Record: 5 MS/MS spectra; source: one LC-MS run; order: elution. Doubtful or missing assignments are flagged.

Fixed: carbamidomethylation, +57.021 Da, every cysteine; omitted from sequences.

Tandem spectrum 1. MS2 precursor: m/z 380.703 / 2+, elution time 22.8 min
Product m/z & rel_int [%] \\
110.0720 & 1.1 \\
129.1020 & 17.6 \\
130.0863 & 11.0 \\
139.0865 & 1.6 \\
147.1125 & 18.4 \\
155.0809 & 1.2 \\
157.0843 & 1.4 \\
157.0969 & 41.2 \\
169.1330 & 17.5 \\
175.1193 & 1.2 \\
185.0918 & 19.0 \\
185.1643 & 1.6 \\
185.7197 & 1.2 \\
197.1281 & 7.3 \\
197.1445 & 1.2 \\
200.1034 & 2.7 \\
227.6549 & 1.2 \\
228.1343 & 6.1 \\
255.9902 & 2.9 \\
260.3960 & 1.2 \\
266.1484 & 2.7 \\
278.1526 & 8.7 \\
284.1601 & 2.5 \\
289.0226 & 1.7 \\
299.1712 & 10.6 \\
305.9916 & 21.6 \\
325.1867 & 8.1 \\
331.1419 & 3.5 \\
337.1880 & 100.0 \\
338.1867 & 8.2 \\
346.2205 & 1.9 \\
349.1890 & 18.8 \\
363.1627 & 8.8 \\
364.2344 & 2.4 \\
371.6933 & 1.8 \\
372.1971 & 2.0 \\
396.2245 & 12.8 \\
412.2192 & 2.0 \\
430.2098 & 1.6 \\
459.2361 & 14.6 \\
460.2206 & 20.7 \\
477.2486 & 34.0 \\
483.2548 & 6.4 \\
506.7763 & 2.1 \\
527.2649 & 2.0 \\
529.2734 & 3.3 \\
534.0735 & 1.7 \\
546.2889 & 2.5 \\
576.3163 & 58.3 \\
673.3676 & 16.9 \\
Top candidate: SPVQAMK
Estimated probability: 99%
Calculated mass: 759.3949 Da | Residues the ladder does not order: none
Interpreted peaks:
129.1020 y1-H2O
130.0863 y1-NH3
147.1125 y1
157.0969 a2
169.1330 int(PV-CO)
185.0918 b2
197.1281 int(PV)
200.1034 int(QA)
228.1343 int(VQ)
266.1484 b3-H2O
278.1526 y2
284.1601 b3
299.1712 int(VQA)
325.1867 int(PVQ)
331.1419 int(QAM)
337.1880 y6²⁺
349.1890 y3
396.2245 int(PVQA)
412.2192 b4
430.2098 int(VQAM)
459.2361 y4-H2O
460.2206 y4-NH3
477.2486 y4
483.2548 b5
527.2649 int(PVQAM)
576.3163 y5
673.3676 y6

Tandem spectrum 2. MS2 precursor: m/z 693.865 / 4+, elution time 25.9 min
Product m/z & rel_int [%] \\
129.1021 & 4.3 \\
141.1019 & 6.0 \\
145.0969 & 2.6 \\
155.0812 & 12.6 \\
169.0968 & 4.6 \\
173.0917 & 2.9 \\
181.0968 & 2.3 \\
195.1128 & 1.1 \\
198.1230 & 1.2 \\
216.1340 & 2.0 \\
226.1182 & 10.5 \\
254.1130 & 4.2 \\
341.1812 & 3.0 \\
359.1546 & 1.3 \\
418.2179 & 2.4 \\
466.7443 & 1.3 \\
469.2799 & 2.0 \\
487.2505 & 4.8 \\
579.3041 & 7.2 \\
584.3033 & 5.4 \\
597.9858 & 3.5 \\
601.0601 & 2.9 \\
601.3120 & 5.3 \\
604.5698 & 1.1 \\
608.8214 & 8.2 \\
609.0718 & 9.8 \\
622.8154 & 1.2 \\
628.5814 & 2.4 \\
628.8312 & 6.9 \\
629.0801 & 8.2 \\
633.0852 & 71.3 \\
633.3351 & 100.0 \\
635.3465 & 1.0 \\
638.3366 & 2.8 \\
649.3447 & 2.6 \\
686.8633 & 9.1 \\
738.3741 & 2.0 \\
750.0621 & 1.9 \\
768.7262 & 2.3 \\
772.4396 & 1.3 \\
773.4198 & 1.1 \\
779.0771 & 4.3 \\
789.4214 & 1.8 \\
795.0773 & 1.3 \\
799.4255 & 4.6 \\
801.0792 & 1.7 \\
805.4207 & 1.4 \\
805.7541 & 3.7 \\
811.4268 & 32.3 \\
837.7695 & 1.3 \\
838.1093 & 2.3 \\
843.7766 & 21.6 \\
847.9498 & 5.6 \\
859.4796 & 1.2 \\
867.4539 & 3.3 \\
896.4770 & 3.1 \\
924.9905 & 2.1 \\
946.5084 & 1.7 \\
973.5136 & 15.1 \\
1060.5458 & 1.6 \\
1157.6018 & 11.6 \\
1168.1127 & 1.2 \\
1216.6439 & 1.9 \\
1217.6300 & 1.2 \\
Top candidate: ATAPPSSSKPGPPPQSKPNSSFRPPQK
Estimated probability: 99%
Calculated mass: 2771.4355 Da | Residues the ladder does not order: A1-T2, S7-K9, P14-Q15, S16-K17, F22-R23, P25-K27
Interpreted peaks:
129.1021 y1-H2O
145.0969 a2
155.0812 b2-H2O
173.0917 b2
216.1340 a3
226.1182 b3-H2O
341.1812 b4
359.1546 int(PSSS)
469.2799 y4
487.2505 int(PSSSK)
579.3041 y10²⁺
584.3033 int(PPSSSK)
597.9858 y16³⁺
633.0852 y24⁴⁺
633.3351 y24⁴⁺ M+1
635.3465 int(PPPQSK)
649.3447 y18³⁺
686.8633 y12²⁺
750.0621 y21³⁺
768.7262 b23³⁺
772.4396 y6
779.0771 y22³⁺
799.4255 y14²⁺
801.0792 b24³⁺
811.4268 y23³⁺
843.7766 y24³⁺
847.9498 y15²⁺
859.4796 y7
867.4539 y25³⁺
896.4770 y16²⁺
924.9905 y17²⁺
946.5084 y8
973.5136 y18²⁺
1060.5458 y9
1157.6018 y10
1168.1127 y22²⁺
1216.6439 y23²⁺

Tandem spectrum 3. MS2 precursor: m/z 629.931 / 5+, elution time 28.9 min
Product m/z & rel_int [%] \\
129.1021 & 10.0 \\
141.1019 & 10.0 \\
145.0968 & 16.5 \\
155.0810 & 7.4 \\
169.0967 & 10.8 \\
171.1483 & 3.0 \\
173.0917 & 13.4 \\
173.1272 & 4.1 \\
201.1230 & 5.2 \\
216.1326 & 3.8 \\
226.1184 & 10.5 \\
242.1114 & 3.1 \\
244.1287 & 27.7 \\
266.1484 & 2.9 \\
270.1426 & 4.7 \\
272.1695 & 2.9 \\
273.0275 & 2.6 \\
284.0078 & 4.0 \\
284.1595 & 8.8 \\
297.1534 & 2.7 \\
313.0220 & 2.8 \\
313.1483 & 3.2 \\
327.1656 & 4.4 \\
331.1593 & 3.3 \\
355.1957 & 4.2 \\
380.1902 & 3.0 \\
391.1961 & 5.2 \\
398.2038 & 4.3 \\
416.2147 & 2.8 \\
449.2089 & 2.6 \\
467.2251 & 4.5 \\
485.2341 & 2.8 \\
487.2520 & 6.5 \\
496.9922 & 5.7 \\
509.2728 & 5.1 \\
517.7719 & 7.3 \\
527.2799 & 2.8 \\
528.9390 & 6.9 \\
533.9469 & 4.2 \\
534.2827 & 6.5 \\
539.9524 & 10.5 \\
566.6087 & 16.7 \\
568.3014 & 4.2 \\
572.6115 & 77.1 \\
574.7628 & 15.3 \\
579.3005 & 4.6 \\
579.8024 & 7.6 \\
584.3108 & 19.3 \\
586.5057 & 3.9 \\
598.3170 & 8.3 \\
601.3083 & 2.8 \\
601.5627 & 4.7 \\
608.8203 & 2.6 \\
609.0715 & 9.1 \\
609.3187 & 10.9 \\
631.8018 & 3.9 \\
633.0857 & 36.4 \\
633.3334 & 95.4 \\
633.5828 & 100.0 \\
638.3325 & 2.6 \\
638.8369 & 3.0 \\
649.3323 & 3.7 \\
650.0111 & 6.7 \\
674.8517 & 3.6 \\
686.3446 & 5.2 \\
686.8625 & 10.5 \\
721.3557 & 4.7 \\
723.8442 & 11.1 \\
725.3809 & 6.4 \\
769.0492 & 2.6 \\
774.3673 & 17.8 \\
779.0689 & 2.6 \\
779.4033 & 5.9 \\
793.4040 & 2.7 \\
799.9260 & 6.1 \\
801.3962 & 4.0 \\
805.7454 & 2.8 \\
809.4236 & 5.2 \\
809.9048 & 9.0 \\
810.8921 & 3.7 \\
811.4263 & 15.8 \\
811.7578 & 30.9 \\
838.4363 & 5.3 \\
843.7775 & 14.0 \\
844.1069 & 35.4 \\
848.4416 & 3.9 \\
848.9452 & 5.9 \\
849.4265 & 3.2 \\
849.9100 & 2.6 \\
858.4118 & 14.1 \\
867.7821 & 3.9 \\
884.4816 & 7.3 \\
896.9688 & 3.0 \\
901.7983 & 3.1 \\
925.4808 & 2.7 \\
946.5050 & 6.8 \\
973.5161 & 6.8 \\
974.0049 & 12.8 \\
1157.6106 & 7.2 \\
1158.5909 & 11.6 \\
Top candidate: LSTAATAPPSSSKPGPPPQ[Deamidated]SKPNSSFRPPQK
Estimated probability: 50%
Next best: LSTAATAPPSSSKPGPPPQSKPN[Deamidated]SSFRPPQK 35%
Same sequence; the site is what is uncertain.
Interpreted peaks (top candidate):
129.1021 y1-H2O
173.1272 a2
201.1230 b2
284.1595 b3-H2O
355.1957 b4-H2O
527.2799 b6-H2O
579.3005 y10²⁺
598.3170 y16³⁺
686.8625 y12²⁺
779.4033 y22³⁺
799.9260 y14²⁺
811.7578 y23³⁺
844.1069 y24³⁺
848.4416 y15²⁺
848.9452 y15²⁺ M+1
867.7821 y25³⁺
896.9688 y16²⁺
925.4808 y17²⁺
946.5050 y8
974.0049 y18²⁺
1157.6106 y10

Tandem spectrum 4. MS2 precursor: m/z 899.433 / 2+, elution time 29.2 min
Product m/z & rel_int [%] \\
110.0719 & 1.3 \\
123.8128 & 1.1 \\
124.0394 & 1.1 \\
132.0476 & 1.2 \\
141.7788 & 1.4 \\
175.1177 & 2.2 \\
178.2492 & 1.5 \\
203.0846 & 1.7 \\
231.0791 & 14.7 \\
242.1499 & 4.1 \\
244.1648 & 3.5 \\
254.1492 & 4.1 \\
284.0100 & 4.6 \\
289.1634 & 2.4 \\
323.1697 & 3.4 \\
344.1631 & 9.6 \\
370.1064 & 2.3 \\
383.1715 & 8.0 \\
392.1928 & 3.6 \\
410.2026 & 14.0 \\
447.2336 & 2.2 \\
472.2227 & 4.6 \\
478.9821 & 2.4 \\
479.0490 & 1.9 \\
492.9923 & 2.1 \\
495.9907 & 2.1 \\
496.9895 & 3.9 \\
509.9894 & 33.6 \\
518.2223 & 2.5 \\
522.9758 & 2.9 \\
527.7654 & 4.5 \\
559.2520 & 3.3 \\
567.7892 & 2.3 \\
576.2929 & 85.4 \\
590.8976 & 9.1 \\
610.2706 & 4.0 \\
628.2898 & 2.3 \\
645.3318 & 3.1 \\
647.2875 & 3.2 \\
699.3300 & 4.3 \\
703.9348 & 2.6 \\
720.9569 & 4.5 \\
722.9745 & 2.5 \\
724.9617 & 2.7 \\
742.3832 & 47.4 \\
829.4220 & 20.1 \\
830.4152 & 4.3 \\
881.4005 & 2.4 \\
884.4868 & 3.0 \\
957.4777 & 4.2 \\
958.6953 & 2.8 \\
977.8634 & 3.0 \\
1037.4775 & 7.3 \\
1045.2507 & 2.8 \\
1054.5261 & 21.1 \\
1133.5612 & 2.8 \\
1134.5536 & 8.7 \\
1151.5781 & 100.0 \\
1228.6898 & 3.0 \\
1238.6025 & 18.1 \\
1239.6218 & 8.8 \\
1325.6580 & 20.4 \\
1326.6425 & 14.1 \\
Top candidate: ACLQSSPPGASPPTGTNR
Estimated probability: 99%
Calculated mass: 1796.8475 Da | Residues the ladder does not order: A1-Q4, G9-A10, P13-T14, G15-T16
Interpreted peaks:
175.1177 y1
242.1499 int(LQ)
289.1634 y2
323.1697 int(PPGA)
410.2026 int(PPGAS)
447.2336 y4
527.7654 y11²⁺
567.7892 y12-NH3²⁺
576.2929 y12²⁺
645.3318 y6
647.2875 b6
742.3832 y7
829.4220 y8
957.4777 y10
1054.5261 y11
1133.5612 y12-H2O
1134.5536 y12-NH3
1151.5781 y12
1238.6025 y13
1325.6580 y14

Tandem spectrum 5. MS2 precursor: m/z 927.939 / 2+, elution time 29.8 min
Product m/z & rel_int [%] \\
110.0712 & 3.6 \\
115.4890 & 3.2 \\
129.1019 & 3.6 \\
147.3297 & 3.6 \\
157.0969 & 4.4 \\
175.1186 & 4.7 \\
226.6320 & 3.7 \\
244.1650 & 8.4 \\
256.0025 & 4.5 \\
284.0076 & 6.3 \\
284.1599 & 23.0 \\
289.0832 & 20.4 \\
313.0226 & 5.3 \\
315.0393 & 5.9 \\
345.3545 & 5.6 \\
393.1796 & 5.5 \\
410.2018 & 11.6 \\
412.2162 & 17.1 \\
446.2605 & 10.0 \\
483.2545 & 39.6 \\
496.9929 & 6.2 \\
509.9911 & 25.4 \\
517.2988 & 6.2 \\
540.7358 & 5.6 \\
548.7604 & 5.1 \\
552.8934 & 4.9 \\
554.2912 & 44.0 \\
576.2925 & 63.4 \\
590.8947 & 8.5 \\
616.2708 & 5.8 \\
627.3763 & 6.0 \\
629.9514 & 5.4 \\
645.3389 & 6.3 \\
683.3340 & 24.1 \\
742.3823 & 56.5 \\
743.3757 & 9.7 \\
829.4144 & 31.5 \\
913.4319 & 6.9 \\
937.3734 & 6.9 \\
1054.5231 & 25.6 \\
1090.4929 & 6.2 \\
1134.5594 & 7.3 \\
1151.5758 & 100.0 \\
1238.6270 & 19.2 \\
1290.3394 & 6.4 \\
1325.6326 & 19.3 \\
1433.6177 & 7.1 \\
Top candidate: GACLQSSPPGASPPTGTNR
Estimated probability: 90%
Calculated mass: 1853.8690 Da | Residues the ladder does not order: G1-Q5, P9-A11, P13-N18
Interpreted peaks:
175.1186 y1
410.2018 int(PPGAS)
576.2925 y12²⁺
742.3823 y7
829.4144 y8
1054.5231 y11
1134.5594 y12-NH3
1151.5758 y12
1325.6326 y14

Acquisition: The biological material was derived from Homo sapiens. Acquired with HCD fragmentation.